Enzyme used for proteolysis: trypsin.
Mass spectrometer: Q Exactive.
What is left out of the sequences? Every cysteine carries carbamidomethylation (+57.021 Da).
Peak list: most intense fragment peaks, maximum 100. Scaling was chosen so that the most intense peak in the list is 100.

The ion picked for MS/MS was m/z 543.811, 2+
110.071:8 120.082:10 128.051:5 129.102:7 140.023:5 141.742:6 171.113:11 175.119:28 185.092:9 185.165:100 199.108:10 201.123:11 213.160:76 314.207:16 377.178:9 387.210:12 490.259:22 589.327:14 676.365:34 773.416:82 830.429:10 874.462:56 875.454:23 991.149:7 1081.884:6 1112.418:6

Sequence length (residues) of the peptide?
A total of 10 residues.

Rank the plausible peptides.
LVTPSVLSDR [99%]

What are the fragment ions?
185.165 a2; 773.416 y7; 213.160 b2; 874.462 y8; 676.365 y6; 175.119 y1; 490.259 y4; 314.207 b3; 589.327 y5; 387.210 y7²⁺; 201.123 internal VT; 171.113 internal TP-CO; 199.108 internal TP; 377.178 y3; 185.092 internal PS

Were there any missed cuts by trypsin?
It has none.

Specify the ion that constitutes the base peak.
The identity of the m/z 185.165 peak is a2: the first 2 residues (LV), charge 1+, minus CO.

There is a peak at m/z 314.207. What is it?
m/z 314.207 is b3: the first 3 residues (LVT), charge 1+.